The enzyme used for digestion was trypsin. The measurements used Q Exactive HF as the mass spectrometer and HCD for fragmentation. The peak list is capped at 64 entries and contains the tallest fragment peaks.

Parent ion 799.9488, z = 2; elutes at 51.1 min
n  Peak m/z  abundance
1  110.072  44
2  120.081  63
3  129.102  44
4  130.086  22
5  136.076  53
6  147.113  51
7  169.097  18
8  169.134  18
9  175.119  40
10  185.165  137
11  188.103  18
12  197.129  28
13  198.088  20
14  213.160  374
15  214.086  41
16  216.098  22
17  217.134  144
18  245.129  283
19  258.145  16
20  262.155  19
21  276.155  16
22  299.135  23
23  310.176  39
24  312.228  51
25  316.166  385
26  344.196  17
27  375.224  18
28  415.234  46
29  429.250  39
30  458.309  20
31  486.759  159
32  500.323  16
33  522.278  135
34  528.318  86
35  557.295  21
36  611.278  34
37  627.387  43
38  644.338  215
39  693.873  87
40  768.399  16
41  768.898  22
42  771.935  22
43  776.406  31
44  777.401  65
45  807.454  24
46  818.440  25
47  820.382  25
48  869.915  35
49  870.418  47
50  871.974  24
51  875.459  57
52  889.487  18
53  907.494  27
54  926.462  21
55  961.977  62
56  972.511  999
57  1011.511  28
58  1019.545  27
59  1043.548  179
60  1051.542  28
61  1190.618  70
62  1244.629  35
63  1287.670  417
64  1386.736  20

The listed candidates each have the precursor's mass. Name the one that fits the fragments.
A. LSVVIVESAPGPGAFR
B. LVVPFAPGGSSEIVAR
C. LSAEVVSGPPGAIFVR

Selected: B, LVVPFAPGGSSEIVAR. Matched b and y fragment ions: 1 for A, 16 for B and 1 for C.

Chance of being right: 99%
Ion assignments: y1 at 175.119; y4 at 458.309; y8 at 818.440; y9 at 875.459; y10 at 972.511; y10^2+ at 486.759; y11 at 1043.548; y11^2+ at 522.278; y12 at 1190.618; y13 at 1287.670; y13^2+ at 644.338; y14 at 1386.736; y14^2+ at 693.873; b2 at 213.160; b3 at 312.228; b6 at 627.387; a2 at 185.165; internal-AP at 169.097; internal-VP-CO at 169.134; internal-VP at 197.129; internal-PF-CO at 217.134; internal-PF at 245.129; internal-PGGS at 299.135; internal-PFA at 316.166; internal-VPF at 344.196; internal-VPFA at 415.234; immonium F at 120.081